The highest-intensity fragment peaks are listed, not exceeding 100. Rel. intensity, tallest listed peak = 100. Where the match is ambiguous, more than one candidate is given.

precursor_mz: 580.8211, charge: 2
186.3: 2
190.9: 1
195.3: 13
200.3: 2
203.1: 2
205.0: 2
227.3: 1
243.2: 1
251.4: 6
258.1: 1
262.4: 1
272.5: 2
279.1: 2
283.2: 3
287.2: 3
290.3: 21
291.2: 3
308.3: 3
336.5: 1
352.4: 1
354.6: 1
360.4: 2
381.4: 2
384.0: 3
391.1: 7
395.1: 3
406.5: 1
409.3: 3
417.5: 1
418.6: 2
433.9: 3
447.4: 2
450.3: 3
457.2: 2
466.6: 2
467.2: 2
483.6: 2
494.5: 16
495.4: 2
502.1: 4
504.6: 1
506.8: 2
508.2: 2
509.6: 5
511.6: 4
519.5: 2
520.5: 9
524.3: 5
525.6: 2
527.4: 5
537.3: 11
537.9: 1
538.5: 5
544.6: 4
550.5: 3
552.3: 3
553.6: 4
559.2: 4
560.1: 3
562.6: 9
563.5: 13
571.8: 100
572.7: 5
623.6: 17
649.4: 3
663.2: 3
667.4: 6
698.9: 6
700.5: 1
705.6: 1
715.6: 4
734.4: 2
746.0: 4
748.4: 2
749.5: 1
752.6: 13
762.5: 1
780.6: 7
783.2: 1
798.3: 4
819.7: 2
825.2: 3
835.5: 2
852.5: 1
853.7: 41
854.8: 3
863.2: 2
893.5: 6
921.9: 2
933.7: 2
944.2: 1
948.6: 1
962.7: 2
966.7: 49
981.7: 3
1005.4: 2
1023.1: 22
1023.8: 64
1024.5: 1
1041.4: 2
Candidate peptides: {"HGLTEELLSR[+6.0201]": "very high, 99%"}
Modifications: a heavy SILAC label on R10; Formula: C43[13C]6H83N15O17; Mass error: -1.4 ppm; Intensity explained: 61%; Protein's organism: Mus musculus; Stretches of unproven order: S9-R10
Explained peaks:
| m/z | ion |
|---|---|
| 571.8 | prec-H2O^2+ |
| 1023.8 | y(9) |
| 966.7 | y(8) |
| 853.7 | y(7) |
| 290.3 | b(3)-H2O |
| 623.6 | y(5) |
| 494.5 | y(4) |
| 195.3 | b(2) |
| 752.6 | y(6) |
| 520.5 | b(5)-H2O |
| 780.6 | b(7) |
| 893.5 | b(8) |
| 667.4 | b(6) |
| 251.4 | y(2)-NH3 |
| 649.4 | b(6)-H2O |
| 409.3 | b(4) |
| 308.3 | b(3) |
| 854.8 | y(7) isotope |
| 495.4 | y(4) isotope |

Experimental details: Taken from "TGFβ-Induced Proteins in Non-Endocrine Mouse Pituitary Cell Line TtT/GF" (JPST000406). The sample comes from Mus musculus. Sample details: strain: TtT/GF; material: cultured cells; silac mix: vehicle (light) and SB431542 TGFβ receptor I inhibitor (heavy); fraction: fraction 7. Digest: trypsin. Measured on LTQ Orbitrap. Fragment tolerance: 0.5 m/z.